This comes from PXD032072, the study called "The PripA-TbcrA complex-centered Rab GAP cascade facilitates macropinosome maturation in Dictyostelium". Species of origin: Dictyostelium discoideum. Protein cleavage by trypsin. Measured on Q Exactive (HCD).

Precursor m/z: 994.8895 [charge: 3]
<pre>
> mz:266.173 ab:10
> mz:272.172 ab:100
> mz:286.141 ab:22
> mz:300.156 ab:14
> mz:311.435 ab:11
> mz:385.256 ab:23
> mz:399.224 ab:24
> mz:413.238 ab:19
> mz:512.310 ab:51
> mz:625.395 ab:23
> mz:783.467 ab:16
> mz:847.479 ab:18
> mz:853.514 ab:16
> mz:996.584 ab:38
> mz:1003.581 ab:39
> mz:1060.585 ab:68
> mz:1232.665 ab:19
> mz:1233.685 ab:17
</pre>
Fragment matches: 272.172 [y2 +PR] | 385.256 [y3 +I] | 847.479 [y7] | 1060.585 [y10 +GGV] | 1232.665 [y12 +TA] | 286.141 [b3 +VAD] | 399.224 [b4 +L] | 512.310 [b5 +L] | 625.395 [b6 +L] | 853.514 [b8 +LD] | 996.584 [y10-CH4SO] | 300.156 [int. ADL] | 413.238 [int. ADLL]
Assignment: VADLLLLDVAPLSMGLETAGGVM(+15.99)TTLIPR, about even; else VADILLLDVAPLSMGLETAGGVM(+15.99)TTLIPR, about even